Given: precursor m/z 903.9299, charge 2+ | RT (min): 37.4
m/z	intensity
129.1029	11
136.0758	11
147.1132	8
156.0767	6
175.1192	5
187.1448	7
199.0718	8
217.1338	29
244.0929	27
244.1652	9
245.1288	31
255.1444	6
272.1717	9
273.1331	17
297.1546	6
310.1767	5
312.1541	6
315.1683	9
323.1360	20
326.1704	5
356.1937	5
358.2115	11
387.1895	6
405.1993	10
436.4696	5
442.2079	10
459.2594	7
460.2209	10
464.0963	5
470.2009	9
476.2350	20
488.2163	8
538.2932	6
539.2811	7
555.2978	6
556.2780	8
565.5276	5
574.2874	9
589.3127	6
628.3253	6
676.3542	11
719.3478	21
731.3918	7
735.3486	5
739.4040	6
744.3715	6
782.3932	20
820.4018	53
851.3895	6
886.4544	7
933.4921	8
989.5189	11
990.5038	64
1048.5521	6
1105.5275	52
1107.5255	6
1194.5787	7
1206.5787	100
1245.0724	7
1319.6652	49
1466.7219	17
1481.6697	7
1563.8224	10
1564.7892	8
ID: ENPFLTN[Deamidated]GITSC[Carbamidomethyl]SLPR (0.90)
Mods: deamidation on N7 and carbamidomethylation on C12
Formula: C77H123N21O27S
Calculated mass: 1805.8618 Da
Error: -9.2 ppm
Explained intensity: 64%
Backbone bonds with an ion: 11 of 15
Source protein: Disabled homolog 2 (DAB2, P98082)
Protein positions: 252-267
Observed mass: 1805.845 Da
Order taken from the database: E1-N2, S11-L14
Fragment assignments:
175.12,y1
272.17,y2
719.35,y6
820.40,y7
933.49,y8
990.50,y9
1105.53,y10
1206.58,y11
1319.67,y12
1466.72,y13
782.39,y14²⁺
244.09,b2
488.22,b4
255.14,y2-NH3
323.14,b3-H2O
470.20,b4-H2O
460.22,a4
217.13,internal-PF-CO
245.13,internal-PF
358.21,internal-PFL
387.19,internal-LTN[Deamidated]G
459.26,internal-PFLT
574.29,internal-PFLTN[Deamidated]

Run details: Material from Homo sapiens was analysed. Sample details: run type: fraction series; strain: MHCC97H; material: cells; health: hepatocellular carcinoma; method: Q Exactive, data-dependent LC-MS/MS; fraction: fraction 7. The fragmentation method was HCD.